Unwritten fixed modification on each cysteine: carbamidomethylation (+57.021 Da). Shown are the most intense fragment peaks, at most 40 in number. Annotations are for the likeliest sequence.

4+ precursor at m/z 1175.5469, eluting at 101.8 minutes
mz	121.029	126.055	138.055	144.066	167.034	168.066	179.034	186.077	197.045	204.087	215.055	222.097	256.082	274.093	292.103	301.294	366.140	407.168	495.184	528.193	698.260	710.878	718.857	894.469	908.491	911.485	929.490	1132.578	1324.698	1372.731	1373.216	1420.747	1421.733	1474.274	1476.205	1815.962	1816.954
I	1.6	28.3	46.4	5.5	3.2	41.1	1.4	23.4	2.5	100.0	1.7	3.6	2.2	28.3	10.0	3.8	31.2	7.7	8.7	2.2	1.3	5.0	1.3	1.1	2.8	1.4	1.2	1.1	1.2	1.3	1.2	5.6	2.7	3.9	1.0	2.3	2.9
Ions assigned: no assignments
Call: unknown
Neutral mass: 4698.158 Da

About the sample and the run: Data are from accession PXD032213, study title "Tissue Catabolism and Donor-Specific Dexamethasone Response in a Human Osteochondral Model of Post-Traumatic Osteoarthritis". Organism of origin: Homo sapiens. Recorded for this sample: material: articular cartilage; clinical group: normal (Collins grade 0-1); treatment: no treatment; time: 21 days culture; medium: low-glucose phenol red-free DMEM. The protein sample was treated with trypsin for digestion. Spectra were recorded on Q Exactive HF-X using HCD fragmentation.